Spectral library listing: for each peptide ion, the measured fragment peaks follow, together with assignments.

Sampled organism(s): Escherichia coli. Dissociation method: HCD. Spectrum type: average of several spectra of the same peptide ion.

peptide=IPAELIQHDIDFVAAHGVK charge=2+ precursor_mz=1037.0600
110.072 (I=57) "imm(H)"
115.226 (I=15)
115.282 (I=16)
120.081 (I=11) "imm(F)"
129.102 (I=34) "y1-H2O"
130.086 (I=8) "y1-NH3"
136.076 (I=15)
147.113 (I=21) "y1"
169.097 (I=11) "int(PA)"
175.119 (I=14)
183.149 (I=14) "a2"
185.165 (I=10)
187.071 (I=10)
195.088 (I=12) "int(HG)"
211.144 (I=16) "b2"
213.159 (I=8)
226.119 (I=7)
228.134 (I=8)
230.077 (I=10)
272.171 (I=10)
282.180 (I=12) "b3"
283.139 (I=9)
294.154 (I=9) "int(HGV)"
298.139 (I=41) "int(PAE)"
300.155 (I=9)
301.151 (I=7)
303.203 (I=40) "y3"
383.229 (I=16) "a4"
411.223 (I=100) "b4"
440.261 (I=57) "y4"
463.251 (I=17) "y9-H2O++"
496.313 (I=32) "a5"
511.298 (I=31) "y5"
513.308 (I=8)
524.307 (I=95) "b5"
541.371 (I=23)
562.320 (I=9)
582.335 (I=38) "y6"
609.396 (I=20) "a6"
626.389 (I=20)
628.291 (I=7)
637.392 (I=31) "b6"
652.366 (I=20) "int(PAELIQ)"
654.834 (I=9) "y12++"
681.406 (I=14) "y7"
709.860 (I=7) "y13-H2O++"
710.358 (I=11) "y13-NH3++"
754.448 (I=14)
765.452 (I=32) "b7"
775.411 (I=11) "y14++"
789.436 (I=8)
828.474 (I=40) "y8"
831.952 (I=18) "y15++"
857.928 (I=9)
867.538 (I=12)
874.522 (I=9) "a8"
885.961 (I=14) "b16++"
887.457 (I=11)
896.475 (I=18) "y16++"
902.511 (I=20) "b8"
907.464 (I=9)
914.472 (I=46) "b17++"
931.995 (I=20) "y17++"
935.532 (I=8)
937.501 (I=8)
943.499 (I=23) "y9"
950.007 (I=11)
964.008 (I=30) "b18++"
966.604 (I=13)
971.518 (I=9) "y18-H2O++"
980.518 (I=72) "y18++"
997.484 (I=8)
1017.537 (I=24) "b9"
1028.052 (I=38) "precursor-H2O++"
1056.585 (I=26) "y10"
1082.598 (I=15)
1109.548 (I=33)
1130.623 (I=12) "b10"
1171.609 (I=48) "y11"
1208.619 (I=20)
1245.651 (I=42) "b11"
1290.646 (I=11) "y12-H2O"
1308.669 (I=84) "y12"
1316.697 (I=16)
1321.698 (I=15)
1392.713 (I=12) "b12"
1418.717 (I=13) "y13-H2O"
1419.704 (I=32) "y13-NH3"
1432.728 (I=10)
1436.724 (I=48) "y13"
1445.744 (I=17)
1449.750 (I=17)
1491.781 (I=17) "b13"
1544.807 (I=10) "b14-H2O"
1549.812 (I=29) "y14"
1562.827 (I=25) "b14"
1563.801 (I=10)
1633.854 (I=26) "b15"
1662.879 (I=8) "y15"
1862.986 (I=10) "y17"
Probability: 99%

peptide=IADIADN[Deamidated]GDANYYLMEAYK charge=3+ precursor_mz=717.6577
120.081 (I=13)
129.102 (I=20) "y1-H2O"
130.087 (I=12) "y1-NH3"
136.076 (I=100) "imm(Y)"
141.066 (I=5)
143.118 (I=4)
147.113 (I=21) "y1"
157.134 (I=17) "a2"
159.078 (I=5)
159.092 (I=11)
169.134 (I=6)
171.113 (I=5)
173.129 (I=7)
175.119 (I=11)
183.113 (I=8)
183.149 (I=5)
185.128 (I=20) "b2"
187.109 (I=9)
189.070 (I=10)
197.129 (I=5)
201.124 (I=29)
215.140 (I=4)
217.137 (I=8)
228.135 (I=8)
229.118 (I=29)
242.150 (I=4)
245.132 (I=6)
249.161 (I=7)
250.119 (I=5)
254.150 (I=4)
261.091 (I=9)
262.140 (I=8)
265.117 (I=4)
277.155 (I=6)
278.117 (I=3)
282.182 (I=5)
288.204 (I=3)
292.168 (I=3) "y2-H2O"
299.140 (I=5)
300.192 (I=4)
301.158 (I=5)
302.155 (I=6)
302.522 (I=7)
310.139 (I=4)
310.175 (I=20) "y2"
327.132 (I=4)
328.188 (I=4)
329.184 (I=3)
332.127 (I=11) "int(MEA)"
371.193 (I=14) "int(ADIA)"
374.176 (I=4) "int(LME)"
375.224 (I=5)
381.213 (I=15) "y3"
385.099 (I=3)
385.245 (I=8) "a4"
394.179 (I=4)
396.226 (I=7)
403.110 (I=5) "int(DN[Deamidated]GD)"
413.244 (I=4) "b4"
445.208 (I=4) "int(LMEA)"
456.135 (I=5)
467.194 (I=5)
468.210 (I=3)
484.275 (I=6) "b5"
487.301 (I=8)
492.249 (I=6) "y4-H2O"
510.255 (I=13) "y4"
558.304 (I=4)
572.273 (I=4)
583.276 (I=4)
599.302 (I=4) "b6"
615.356 (I=14)
641.298 (I=25) "y5"
688.424 (I=6)
704.373 (I=4)
719.338 (I=32)
728.441 (I=27)
754.384 (I=30) "y6"
756.377 (I=4)
766.372 (I=10)
807.317 (I=5)
817.468 (I=6)
862.401 (I=3)
886.376 (I=4) "b9"
891.507 (I=10)
912.429 (I=4)
917.444 (I=27) "y7"
918.464 (I=14)
919.485 (I=5)
922.468 (I=5)
1005.547 (I=19)
1019.559 (I=7)
1054.576 (I=6)
1071.463 (I=4) "b11"
1080.507 (I=9) "y8"
1081.527 (I=8) "y8 isotope"
1106.586 (I=18)
1107.605 (I=9)
1133.595 (I=8)
1205.661 (I=6)
Probability: 95%
Next best: IADIADNGDAN[Deamidated]YYLMEAYK (5%)

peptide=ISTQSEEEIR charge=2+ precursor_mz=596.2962
125.071 (I=4)
129.102 (I=14)
130.086 (I=8)
131.118 (I=8)
143.082 (I=8)
147.113 (I=14)
153.066 (I=3)
155.118 (I=8)
158.093 (I=7) "y1-NH3"
161.092 (I=6) "int(ST-CO)"
170.093 (I=4)
171.076 (I=12) "int(ST-H2O)"
173.129 (I=26) "a2"
175.119 (I=37) "y1"
183.113 (I=10) "b2-H2O"
188.102 (I=7)
189.088 (I=7) "int(ST)"
195.076 (I=7)
198.087 (I=5)
199.072 (I=6) "int(SE-H2O)"
201.124 (I=22) "b2"
212.103 (I=8) "int(TQ-H2O)"
213.087 (I=4)
215.140 (I=6)
217.082 (I=4) "int(SE)"
225.123 (I=5)
230.114 (I=19) "int(TQ)"
240.097 (I=3)
241.081 (I=4) "int(EE-H2O)"
242.150 (I=9)
258.108 (I=3)
259.093 (I=6) "int(EE)"
266.157 (I=6)
271.176 (I=6) "y2-NH3"
281.124 (I=3)
283.178 (I=3)
284.164 (I=13) "b3-H2O"
288.203 (I=39) "y2"
299.135 (I=7)
371.192 (I=6)
417.245 (I=14) "y3"
436.710 (I=11) "y7-H2O++"
456.706 (I=3)
457.201 (I=11)
475.169 (I=4) "int(SEEE)"
487.233 (I=17) "y8-H2O++"
513.233 (I=4)
521.742 (I=5)
531.789 (I=5)
546.289 (I=28) "y4"
657.322 (I=6) "y5-H2O"
675.330 (I=24) "y5"
710.398 (I=7)
744.351 (I=6) "y6-H2O"
762.363 (I=100) "y6"
823.476 (I=5)
872.413 (I=10) "y7-H2O"
873.400 (I=27) "y7-NH3"
890.421 (I=31) "y7"
934.505 (I=4)
952.516 (I=12)
991.469 (I=41) "y8"
1042.477 (I=6)
1060.493 (I=9) "y9-H2O"
1078.502 (I=59) "y9"
1088.487 (I=4)
Probability: 99%